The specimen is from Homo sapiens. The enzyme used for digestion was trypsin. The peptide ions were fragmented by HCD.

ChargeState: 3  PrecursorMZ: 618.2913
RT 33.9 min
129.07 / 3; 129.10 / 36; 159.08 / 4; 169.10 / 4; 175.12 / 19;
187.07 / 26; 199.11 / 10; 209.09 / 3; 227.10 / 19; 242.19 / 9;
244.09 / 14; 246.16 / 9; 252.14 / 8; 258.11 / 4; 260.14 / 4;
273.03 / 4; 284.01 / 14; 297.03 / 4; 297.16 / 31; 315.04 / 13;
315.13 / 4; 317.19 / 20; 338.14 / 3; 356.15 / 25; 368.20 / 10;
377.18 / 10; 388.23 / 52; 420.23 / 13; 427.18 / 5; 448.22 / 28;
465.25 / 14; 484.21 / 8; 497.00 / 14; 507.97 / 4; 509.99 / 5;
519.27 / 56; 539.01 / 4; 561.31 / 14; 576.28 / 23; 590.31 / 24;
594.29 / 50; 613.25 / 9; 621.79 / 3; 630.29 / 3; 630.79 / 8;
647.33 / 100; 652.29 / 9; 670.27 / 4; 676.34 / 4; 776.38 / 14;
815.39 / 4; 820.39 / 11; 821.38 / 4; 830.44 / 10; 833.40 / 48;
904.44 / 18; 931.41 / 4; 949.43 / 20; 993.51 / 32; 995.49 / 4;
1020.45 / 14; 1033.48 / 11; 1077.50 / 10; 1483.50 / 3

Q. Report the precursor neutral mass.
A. It is 1851.852 Da, since (m/z − 1.00728) × 3 gives that value.

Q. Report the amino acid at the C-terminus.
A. Arginine [R].

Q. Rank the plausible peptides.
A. EPAPAQPEEAGEGAMAAAR, probability 99%

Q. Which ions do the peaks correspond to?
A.
- internal-AG, 129.07
- internal-GE-CO, 159.08
- internal-PA, 169.10
- y1, 175.12
- internal-GE, 187.07
- a2, 199.11
- b2-H2O, 209.09
- b2, 227.10
- internal-GEG, 244.09
- y2, 246.16
- internal-EAG, 258.11
- y5²⁺, 260.14
- internal-PAQ, 297.16
- internal-AGEG, 315.13
- y3, 317.19
- internal-PEE-H2O, 338.14
- internal-PEE, 356.15
- internal-APAQ, 368.20
- b4-H2O, 377.18
- y4, 388.23
- internal-PEEA, 427.18
- b5-H2O, 448.22
- internal-PAPAQ, 465.25
- internal-QPEE, 484.21
- y5, 519.27
- b6-H2O, 576.28
- y6, 590.31
- b6, 594.29
- internal-PEEAGE, 613.25
- y13²⁺, 630.29
- y7, 647.33
- internal-PAQPEE, 652.29
- y8, 776.38
- y9-H2O, 815.39
- b8, 820.39
- y9, 833.40
- y10, 904.44
- b9-H2O, 931.41
- b9, 949.43
- y11, 1033.48
- b11, 1077.50

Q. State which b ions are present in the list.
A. b2, b6, b8, b9 and b11.

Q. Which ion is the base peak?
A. It is y7 at m/z 647.33: the last 7 residues (GAMAAAR), charge 1+.

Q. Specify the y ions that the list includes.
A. y1, y2, y3, y4, y5, y6, y7, y8, y9, y10, y11 and y13.

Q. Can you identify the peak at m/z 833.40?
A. You are looking at y9 at m/z 833.40, which corresponds to the last 9 residues (GEGAMAAAR), charge 1+.